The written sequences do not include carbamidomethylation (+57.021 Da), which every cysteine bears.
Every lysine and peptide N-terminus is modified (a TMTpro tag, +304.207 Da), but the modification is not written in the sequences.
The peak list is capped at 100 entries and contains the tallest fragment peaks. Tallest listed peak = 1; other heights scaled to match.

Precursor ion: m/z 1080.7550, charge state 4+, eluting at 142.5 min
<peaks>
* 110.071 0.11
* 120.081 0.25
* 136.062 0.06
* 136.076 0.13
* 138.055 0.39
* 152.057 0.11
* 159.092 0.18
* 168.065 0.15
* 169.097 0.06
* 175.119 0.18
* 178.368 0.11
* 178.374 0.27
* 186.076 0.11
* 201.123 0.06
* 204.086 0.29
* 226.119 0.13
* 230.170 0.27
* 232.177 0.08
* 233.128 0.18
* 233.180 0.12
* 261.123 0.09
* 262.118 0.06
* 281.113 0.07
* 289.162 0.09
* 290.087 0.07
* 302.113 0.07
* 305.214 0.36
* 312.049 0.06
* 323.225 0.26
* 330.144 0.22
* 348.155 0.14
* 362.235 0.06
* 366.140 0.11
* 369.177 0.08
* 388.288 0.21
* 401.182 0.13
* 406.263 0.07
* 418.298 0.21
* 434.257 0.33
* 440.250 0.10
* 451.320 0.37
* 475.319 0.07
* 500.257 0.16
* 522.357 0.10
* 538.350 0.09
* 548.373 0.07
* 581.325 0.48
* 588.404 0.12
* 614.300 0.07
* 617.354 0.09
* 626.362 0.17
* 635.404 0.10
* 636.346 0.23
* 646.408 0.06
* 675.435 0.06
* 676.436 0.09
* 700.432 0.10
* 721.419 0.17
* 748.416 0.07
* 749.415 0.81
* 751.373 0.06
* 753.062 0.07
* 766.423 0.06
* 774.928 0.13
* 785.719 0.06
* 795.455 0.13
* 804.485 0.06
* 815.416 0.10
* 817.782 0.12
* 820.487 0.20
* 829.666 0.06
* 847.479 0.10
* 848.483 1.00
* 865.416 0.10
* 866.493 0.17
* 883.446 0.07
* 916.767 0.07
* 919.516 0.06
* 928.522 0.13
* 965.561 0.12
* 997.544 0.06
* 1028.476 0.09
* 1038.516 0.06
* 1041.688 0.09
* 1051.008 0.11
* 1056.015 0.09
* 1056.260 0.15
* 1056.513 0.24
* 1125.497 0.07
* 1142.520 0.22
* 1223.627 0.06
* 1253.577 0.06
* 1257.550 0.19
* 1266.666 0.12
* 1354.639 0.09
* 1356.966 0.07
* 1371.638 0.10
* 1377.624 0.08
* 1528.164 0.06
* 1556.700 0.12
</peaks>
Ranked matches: {"EFPAVPYSAWDFNDNKCNGEIDNYNDAYQVR": "90%"}
Molecular formula: C180[13C]14H277N45[15N]4O61S
Precursor error: -5.6 ppm
Cleavages seen: 13 of 30
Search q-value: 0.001
Residues the ladder does not order: P3-A4, P6-A9, W10-N18, G19-I21, A27-V30
Fragment assignments:
120.081: imm F
136.076: imm Y
159.092: imm W
175.119: y1
305.214: tag ion
330.144: int PYS-H2O
348.155: int PYS
406.263: a1
434.257: b1
581.325: b2
636.346: y5
721.419: a4
749.415: b4
751.373: y6
820.487: a5
848.483: b5
865.416: y7
1028.476: y8
1125.497: y9-NH3
1142.520: y9
1257.550: y10
1266.666: b9
1556.700: y13

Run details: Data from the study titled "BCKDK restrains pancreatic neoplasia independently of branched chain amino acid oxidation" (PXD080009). organism=Mus musculus. Mouse pancreas tissue from a KRAS G12D PanIN model was analysed to study the role of BCKDK and BCKDH complex loss in pancreatic neoplasia. Phosphopeptides were enriched and quantified with TMT 16-plex labelling. Sample conditions: material: pancreas tissue; extract: phosphopeptide enrichment (Fe-NTA). Peptides were generated by digestion with trypsin. Spectra were acquired by HCD fragmentation; the instrument was Orbitrap Fusion Lumos.